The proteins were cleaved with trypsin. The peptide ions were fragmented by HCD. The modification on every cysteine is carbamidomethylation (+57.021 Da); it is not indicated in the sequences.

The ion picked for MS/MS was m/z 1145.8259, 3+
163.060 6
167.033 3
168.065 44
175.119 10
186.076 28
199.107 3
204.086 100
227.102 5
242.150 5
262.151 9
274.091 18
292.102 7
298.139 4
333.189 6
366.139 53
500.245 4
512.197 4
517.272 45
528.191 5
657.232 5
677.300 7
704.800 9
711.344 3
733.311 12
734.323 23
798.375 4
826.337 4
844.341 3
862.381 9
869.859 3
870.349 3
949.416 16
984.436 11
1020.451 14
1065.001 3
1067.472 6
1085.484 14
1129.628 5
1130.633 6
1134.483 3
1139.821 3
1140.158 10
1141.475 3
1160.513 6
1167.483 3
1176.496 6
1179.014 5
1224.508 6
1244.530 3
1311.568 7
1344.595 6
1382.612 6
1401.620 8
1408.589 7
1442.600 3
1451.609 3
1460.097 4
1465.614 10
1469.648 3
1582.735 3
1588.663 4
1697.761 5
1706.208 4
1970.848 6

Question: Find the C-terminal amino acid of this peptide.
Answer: That is arginine (R).

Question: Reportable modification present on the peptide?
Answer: Yes, modified as follows: oxidation on M25.

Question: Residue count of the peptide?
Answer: Residues: 35.

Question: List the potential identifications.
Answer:
- LQGTSSHSADTPEASLDSGEGPSGM(ox)ASQGCPSASR (prob. 0.99)

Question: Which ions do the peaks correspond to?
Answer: 175.12 (y1) | 199.11 (TP internal) | 227.10 (PE internal) | 242.15 (b2) | 262.15 (y2) | 298.14 (PEA internal) | 333.19 (y3) | 500.25 (y5-NH3) | 517.27 (y5) | 677.30 (y6) | 704.80 (y14++) | 711.34 (b7) | 733.31 (y15++) | 734.32 (y7) | 798.38 (b8) | 826.34 (y17++) | 862.38 (y8) | 869.86 (y18++) | 949.42 (y9) | 984.44 (b10) | 1020.45 (y10) | 1067.47 (b11-H2O) | 1085.48 (b11) | 1139.82 (parent-H2O+++) | 1140.16 (parent-NH3+++) | 1160.51 (y12-CH4SO) | 1167.48 (y11) | 1224.51 (y12) | 1311.57 (b13) | 1344.60 (y14-CH4SO) | 1382.61 (b14) | 1401.62 (y15-CH4SO) | 1408.59 (y14) | 1460.10 (b30++) | 1465.61 (y15) | 1469.65 (b15) | 1582.74 (b16) | 1588.66 (y33-H2O++) | 1697.76 (b17) | 1970.85 (b20)

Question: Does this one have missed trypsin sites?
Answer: None.

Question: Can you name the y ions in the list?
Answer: y1, y2, y3, y5, y6, y7, y8, y9, y10, y11, y12, y14, y15, y17 and y18.

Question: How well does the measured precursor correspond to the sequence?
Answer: By calculation the m/z is 1145.8268, which means an error of -0.8 ppm.